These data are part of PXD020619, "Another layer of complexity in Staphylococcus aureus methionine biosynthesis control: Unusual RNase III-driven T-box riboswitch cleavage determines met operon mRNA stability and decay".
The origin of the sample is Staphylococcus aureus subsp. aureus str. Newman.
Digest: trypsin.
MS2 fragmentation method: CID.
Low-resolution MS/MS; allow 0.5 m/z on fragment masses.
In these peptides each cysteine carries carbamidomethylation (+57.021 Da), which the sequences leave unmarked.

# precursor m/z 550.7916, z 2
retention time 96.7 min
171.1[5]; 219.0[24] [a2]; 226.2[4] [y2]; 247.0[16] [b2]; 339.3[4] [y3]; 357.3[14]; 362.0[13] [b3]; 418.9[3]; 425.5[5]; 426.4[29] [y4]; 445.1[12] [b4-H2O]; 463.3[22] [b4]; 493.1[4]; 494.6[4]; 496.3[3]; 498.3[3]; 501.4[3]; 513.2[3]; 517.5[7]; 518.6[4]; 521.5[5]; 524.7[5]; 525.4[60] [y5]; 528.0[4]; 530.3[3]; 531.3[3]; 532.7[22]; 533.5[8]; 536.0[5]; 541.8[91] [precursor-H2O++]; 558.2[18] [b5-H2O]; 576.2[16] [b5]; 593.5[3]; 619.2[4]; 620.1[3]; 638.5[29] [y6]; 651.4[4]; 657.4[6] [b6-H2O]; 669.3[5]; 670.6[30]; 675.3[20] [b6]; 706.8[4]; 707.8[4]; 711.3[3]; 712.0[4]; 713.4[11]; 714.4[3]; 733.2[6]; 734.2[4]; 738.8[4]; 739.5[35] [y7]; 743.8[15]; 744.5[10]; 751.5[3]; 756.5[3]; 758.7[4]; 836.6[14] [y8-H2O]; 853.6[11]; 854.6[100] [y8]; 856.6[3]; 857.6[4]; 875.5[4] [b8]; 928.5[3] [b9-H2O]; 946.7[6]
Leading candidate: DMDTIVSLAK(+8.01) - 99%
Chemical formula: C40[13C]6H81N9[15N]2O17S
Theoretical neutral mass: 1099.5675 Da
Mass error: +1.1 ppm
Source protein: Glycine--tRNA ligase (glyQS, A6QHA8)
Measured neutral mass: 1099.569 Da
Residues the ladder does not order: D1-M2, A9-K10